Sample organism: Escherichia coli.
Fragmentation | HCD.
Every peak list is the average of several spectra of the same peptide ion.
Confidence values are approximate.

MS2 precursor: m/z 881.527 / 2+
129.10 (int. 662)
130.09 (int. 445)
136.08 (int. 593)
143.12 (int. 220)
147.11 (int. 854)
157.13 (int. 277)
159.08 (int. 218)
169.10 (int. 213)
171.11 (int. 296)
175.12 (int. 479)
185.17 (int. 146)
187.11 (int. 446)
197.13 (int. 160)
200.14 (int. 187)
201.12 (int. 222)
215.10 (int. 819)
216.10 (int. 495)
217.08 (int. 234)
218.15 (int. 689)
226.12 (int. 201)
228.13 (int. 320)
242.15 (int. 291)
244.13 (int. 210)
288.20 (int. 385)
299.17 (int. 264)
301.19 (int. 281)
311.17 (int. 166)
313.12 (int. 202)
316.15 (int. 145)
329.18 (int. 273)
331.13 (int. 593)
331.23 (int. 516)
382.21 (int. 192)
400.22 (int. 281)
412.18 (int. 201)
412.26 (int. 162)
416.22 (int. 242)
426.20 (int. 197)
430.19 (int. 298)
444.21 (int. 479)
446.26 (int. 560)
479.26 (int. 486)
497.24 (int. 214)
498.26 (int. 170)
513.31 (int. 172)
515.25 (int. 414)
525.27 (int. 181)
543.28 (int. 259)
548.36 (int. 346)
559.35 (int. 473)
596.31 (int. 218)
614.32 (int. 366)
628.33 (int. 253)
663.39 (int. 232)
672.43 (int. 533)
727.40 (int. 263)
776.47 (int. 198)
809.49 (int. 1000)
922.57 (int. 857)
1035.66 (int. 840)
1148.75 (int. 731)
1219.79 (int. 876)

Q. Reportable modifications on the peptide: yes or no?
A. No.

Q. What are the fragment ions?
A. y7 (809.49), y11 (1219.79), y8 (922.57), y1 (147.11), y9 (1035.66), b2 (215.10), y10 (1148.75), y2 (218.15), y1-H2O (129.10), internal DTGG (331.13), y4 (446.26), y6 (672.43), y3 (331.23), internal TGG (216.10), internal HLID (479.26), y5 (559.35), a2 (187.11), y1-NH3 (130.09), b7 (614.32), internal GGL (228.13), b5 (430.19), internal GL (171.11), internal GLA (242.15), internal TGGL (329.18), internal GGLA (299.17), b8 (727.40), b6 (543.28), internal DT (217.08), y2-NH3 (201.12), internal GL-CO (143.12), internal TG (159.08), b7-H2O (596.31), b5-H2O (412.18), y2-H2O (200.14), b6-H2O (525.27), b3 (316.15)

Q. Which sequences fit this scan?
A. {"VDTGGLALLLHLIDLAK": "almost certain, 99%"}

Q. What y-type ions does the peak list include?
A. y1, y2, y3, y4, y5, y6, y7, y8, y9, y10 and y11.